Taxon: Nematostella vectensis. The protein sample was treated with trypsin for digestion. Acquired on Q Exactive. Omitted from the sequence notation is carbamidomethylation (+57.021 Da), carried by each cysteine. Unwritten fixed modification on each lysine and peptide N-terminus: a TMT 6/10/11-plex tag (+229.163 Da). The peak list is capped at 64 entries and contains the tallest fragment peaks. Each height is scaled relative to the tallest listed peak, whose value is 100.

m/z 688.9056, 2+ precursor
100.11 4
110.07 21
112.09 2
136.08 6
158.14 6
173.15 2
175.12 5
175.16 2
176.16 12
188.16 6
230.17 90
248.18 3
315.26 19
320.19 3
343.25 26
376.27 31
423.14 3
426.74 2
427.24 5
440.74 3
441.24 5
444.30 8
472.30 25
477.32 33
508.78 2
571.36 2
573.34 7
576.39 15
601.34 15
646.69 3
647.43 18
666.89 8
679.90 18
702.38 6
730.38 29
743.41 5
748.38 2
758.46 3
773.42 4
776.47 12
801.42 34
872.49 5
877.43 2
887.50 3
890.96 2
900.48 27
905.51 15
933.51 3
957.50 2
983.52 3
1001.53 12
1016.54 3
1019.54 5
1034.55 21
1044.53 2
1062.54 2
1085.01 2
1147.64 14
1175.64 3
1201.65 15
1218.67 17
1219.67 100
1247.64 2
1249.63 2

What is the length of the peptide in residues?
The peptide is 8 residues long.

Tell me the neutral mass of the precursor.
1375.797 Da, which is the difference m/z − 1.00728 multiplied by 2.

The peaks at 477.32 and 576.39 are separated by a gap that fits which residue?
The difference is 99.07, which corresponds to valine (V), residue mass 99.07.

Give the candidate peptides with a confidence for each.
LEEEAVTK
Chance of being right: 99%
Close rivals: -

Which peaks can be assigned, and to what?
230.17 -> tag ion, 315.26 -> a1+, 343.25 -> b1+, 376.27 -> y1+, 444.30 -> a2+, 472.30 -> b2+, 477.32 -> y2+, 508.78 -> y7-H2O++, 573.34 -> a3+, 576.39 -> y3+, 601.34 -> b3+, 647.43 -> y4+, 679.90 -> prec-H2O++, 702.38 -> a4+, 730.38 -> b4+, 758.46 -> y5-H2O+, 773.42 -> a5+, 776.47 -> y5+, 801.42 -> b5+, 872.49 -> a6+, 887.50 -> y6-H2O+, 900.48 -> b6+, 905.51 -> y6+, 983.52 -> b7-H2O+, 1001.53 -> b7+, 1016.54 -> y7-H2O+, 1034.55 -> y7+

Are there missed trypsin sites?
No site was missed.